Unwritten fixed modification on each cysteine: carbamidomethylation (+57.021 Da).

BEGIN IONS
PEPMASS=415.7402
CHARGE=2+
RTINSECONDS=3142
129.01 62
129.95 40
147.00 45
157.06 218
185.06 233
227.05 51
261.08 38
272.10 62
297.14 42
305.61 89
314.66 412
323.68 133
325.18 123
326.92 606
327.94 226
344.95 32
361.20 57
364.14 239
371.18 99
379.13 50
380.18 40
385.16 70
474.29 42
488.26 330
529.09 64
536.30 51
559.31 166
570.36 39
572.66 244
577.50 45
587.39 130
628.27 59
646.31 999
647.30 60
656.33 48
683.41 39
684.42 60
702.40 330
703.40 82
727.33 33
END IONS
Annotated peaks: [(261.08, "y2"), (488.26, "y4"), (559.31, "y5"), (646.31, "y6"), (323.68, "y6(2+)"), (185.06, "b2"), (272.10, "b3"), (570.36, "b6"), (683.41, "b7"), (628.27, "y6-H2O"), (314.66, "y6-H2O(2+)"), (371.18, "y7-H2O(2+)"), (325.18, "b4-H2O"), (157.06, "a2"), (647.30, "y6 M+1")]
Best candidate: ALSAARLE
Assignment confidence: 0.99
Elemental formula: C35H63N11O12
Calculated monoisotopic mass: 829.4658 Da
Precursor mass error: +0.1 ppm
Share of listed intensity explained: 52%
Species: Schizosaccharomyces pombe

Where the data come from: Sample origin: Schizosaccharomyces pombe OY26. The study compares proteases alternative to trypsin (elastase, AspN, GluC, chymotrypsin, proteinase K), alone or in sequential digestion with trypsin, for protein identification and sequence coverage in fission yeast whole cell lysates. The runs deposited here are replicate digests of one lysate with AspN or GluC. Experimental condition: strain: oy26; material: whole cell lysate; extract: in-gel digest with GluC. Enzyme used for proteolysis: Glu-C. Data were collected with CID fragmentation on LTQ Orbitrap Elite. MS2 resolution: low (0.5 m/z tolerance).